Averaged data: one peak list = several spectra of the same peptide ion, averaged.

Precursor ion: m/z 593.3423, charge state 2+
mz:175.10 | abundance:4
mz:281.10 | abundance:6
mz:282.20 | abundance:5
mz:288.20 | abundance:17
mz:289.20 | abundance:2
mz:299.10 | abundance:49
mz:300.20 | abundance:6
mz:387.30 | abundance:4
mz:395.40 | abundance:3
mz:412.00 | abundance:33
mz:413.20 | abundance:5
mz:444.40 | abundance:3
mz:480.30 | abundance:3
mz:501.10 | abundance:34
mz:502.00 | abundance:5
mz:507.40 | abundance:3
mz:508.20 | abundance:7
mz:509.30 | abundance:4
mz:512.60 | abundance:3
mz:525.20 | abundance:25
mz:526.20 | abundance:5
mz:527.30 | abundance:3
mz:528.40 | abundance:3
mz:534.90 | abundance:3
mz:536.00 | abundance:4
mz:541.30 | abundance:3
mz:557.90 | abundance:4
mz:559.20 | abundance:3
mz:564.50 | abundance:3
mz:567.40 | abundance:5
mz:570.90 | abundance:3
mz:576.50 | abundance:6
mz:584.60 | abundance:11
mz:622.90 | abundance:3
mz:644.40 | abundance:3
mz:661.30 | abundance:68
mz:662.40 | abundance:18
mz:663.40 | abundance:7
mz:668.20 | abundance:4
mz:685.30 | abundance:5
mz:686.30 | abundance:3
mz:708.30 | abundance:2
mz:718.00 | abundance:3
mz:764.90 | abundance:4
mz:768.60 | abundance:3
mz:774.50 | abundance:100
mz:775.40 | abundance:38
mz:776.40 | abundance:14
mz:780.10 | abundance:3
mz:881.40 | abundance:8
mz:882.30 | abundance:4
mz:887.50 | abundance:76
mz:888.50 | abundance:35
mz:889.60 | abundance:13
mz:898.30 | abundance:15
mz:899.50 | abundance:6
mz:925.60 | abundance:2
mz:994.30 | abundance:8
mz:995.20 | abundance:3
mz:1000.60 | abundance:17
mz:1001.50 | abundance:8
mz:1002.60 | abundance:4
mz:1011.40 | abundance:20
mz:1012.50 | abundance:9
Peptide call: NALLIC(cam)NVIR
How sure: 99%
Modified residues: carbamidomethylation on C6
Calculated monoisotopic mass: 1184.6700 Da
Intensity explained: 82%
Backbone bonds with an ion: 8 of 9
Fragment annotation:
* 175.10 = y1
* 281.10 = b3-H2O
* 288.20 = y2
* 299.10 = b3
* 387.30 = y3
* 412.00 = b4
* 501.10 = y4
* 502.00 = y4 M+1
* 507.40 = b5-H2O
* 508.20 = b5-NH3
* 525.20 = b5
* 526.20 = b5 M+1
* 584.60 = precursor-H2O 2+
* 661.30 = y5
* 662.40 = y5 M+1
* 668.20 = b6-NH3
* 685.30 = b6
* 686.30 = b6 M+1
* 774.50 = y6
* 775.40 = y6 M+1
* 881.40 = b8-NH3
* 882.30 = b8-NH3 M+1
* 887.50 = y7
* 888.50 = y7 M+1
* 898.30 = b8
* 994.30 = b9-NH3
* 995.20 = b9-NH3 M+1
* 1000.60 = y8
* 1001.50 = y8 M+1
* 1011.40 = b9
* 1012.50 = b9 M+1

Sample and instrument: Source species: Escherichia coli. Fragmentation: CID. Low-resolution MS/MS; allow 0.5 m/z on fragment masses.